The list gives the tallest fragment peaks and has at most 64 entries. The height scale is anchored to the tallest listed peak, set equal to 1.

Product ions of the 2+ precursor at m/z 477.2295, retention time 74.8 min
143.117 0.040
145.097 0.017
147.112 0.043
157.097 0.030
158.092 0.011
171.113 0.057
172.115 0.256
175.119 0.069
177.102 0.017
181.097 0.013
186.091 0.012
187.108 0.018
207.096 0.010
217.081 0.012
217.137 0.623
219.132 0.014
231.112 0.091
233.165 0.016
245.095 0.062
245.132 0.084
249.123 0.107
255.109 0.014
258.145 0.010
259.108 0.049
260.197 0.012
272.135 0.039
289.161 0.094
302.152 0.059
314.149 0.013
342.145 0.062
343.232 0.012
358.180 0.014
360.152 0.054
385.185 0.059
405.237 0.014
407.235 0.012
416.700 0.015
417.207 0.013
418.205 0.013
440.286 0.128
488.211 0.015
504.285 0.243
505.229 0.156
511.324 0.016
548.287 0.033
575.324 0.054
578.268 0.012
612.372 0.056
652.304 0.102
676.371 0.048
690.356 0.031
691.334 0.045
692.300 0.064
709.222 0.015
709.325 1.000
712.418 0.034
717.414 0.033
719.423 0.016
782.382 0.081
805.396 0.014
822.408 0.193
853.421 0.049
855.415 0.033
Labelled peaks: 175.12: y1+ +R, 289.16: y2+ +N, 418.21: y3+ +E, 652.30: y5+ +FS, 709.33: y6+ +G, 822.41: y7+ +L, 245.13: b2+ +ML, 302.15: b3+ +G, 158.09: y1-NH3+, 272.14: y2-NH3+, 488.21: y4-NH3+, 692.30: y6-NH3+, 217.14: a2+, 143.12: internal-LG-CO, 171.11: internal-LG, 217.08: internal-SE
Candidate sequences:
1. MLGFSENR (confidence 99%)
Modified residues: none
Molecular formula: C40H64N12O13S
Theoretical neutral mass: 952.4437 Da
Precursor error: +0.8 ppm
Explained intensity: 53%
Protein: UDP-N-acetylmuramate:L-alanyl-gamma-D-glutamyl-meso-diaminopimelate ligase (B9G79_09325, A0A1Z3N8F0)
Precursor neutral mass: 952.444 Da

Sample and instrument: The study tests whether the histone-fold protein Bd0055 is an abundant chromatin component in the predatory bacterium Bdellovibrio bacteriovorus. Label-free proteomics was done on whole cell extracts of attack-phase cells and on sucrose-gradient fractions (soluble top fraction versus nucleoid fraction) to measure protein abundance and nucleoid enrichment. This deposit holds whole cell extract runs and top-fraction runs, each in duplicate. Sample conditions: organism: Bdellovibrio bacteriovorus; material: cells; extract: whole cell extract; method: Q Exactive, HCD, 120 min gradient. Digestion: trypsin. These are HCD spectra.